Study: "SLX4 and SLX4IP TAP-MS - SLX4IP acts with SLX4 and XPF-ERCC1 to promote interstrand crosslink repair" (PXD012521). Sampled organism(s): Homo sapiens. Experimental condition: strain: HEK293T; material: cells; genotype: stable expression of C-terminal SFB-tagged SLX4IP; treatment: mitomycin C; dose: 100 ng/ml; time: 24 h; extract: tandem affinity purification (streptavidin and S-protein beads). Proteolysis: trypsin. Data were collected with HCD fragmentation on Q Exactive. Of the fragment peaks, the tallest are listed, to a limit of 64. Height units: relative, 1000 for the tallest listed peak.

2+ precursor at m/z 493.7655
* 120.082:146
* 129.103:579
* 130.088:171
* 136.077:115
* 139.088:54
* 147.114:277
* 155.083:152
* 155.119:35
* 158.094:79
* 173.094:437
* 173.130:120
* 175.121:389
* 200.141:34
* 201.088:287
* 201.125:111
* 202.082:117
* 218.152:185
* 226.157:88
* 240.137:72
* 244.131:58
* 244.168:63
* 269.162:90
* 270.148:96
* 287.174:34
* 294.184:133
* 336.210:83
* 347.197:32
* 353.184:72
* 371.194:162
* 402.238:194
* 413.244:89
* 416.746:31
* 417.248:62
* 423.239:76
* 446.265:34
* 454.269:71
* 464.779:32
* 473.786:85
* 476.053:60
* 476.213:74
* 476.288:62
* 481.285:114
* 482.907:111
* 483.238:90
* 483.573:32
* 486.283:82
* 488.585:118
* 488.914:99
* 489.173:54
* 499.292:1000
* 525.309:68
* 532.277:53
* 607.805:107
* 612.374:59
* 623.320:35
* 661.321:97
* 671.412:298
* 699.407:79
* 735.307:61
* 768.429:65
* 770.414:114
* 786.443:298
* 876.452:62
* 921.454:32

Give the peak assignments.
y1-H2O (129.103), y1-NH3 (130.088), y1 (147.114), a2 (173.094), y2-H2O (200.141), b2 (201.088), y2-NH3 (201.125), y2 (218.152), y3-H2O (287.174), internal-PPSA (353.184), y4 (402.238), y5-H2O (481.285), y5 (499.292), y6 (612.374), y7 (699.407), y8-H2O (768.429), y8 (786.443)

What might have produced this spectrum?
1. AESSLPPSAK	99%

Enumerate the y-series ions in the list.
y1, y2, y4, y5, y6, y7 and y8.

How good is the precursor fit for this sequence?
By calculation the m/z is 493.7613, which means an error of +8.5 ppm.